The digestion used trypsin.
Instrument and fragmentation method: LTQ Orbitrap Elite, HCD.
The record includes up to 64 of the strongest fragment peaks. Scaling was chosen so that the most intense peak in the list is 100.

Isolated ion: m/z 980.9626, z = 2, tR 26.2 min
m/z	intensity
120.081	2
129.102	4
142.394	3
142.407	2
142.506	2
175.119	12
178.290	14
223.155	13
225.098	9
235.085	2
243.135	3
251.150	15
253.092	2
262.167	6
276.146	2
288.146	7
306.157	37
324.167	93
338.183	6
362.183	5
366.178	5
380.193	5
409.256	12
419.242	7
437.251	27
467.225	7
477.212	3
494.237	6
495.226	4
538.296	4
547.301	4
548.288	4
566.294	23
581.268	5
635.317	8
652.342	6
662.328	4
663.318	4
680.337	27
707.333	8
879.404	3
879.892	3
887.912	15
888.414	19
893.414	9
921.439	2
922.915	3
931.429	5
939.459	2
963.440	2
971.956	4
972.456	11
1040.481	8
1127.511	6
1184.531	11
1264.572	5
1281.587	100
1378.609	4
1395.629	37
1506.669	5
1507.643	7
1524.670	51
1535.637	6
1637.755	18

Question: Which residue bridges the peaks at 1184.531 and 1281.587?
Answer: The gap is 97.056, which matches proline (P), residue mass 97.053.

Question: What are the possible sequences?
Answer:
#1 VSHIENPGSFWC[+57.0215]QLMR (prob. 99%)

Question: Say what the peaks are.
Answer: 175.119 -> y1; 306.157 -> y2; 419.242 -> y3; 547.301 -> y4; 707.333 -> y5; 893.414 -> y6; 1040.481 -> y7; 1127.511 -> y8; 1184.531 -> y9; 1281.587 -> y10; 1395.629 -> y11; 1524.670 -> y12; 1637.755 -> y13; 887.912 -> y14 2+; 931.429 -> y15 2+; 324.167 -> b3; 437.251 -> b4; 566.294 -> b5; 680.337 -> b6; 921.439 -> b9; 1264.572 -> y10-NH3; 1378.609 -> y11-NH3; 1506.669 -> y12-H2O; 1507.643 -> y12-NH3; 879.404 -> y14-NH3 2+; 922.915 -> y15-NH3 2+; 548.288 -> b5-H2O; 662.328 -> b6-H2O; 409.256 -> a4; 538.296 -> a5; 652.342 -> a6; 971.956 -> parent-H2O 2+; 972.456 -> parent-NH3 2+; 223.155 -> internal-HI-CO; 225.098 -> internal-SH; 243.135 -> internal-IE; 251.150 -> internal-HI; 338.183 -> internal-SHI; 362.183 -> internal-HIE-H2O; 380.193 -> internal-HIE; 467.225 -> internal-SHIE; 494.237 -> internal-HIEN; 120.081 -> imm. F; 888.414 -> y14 2+ iso1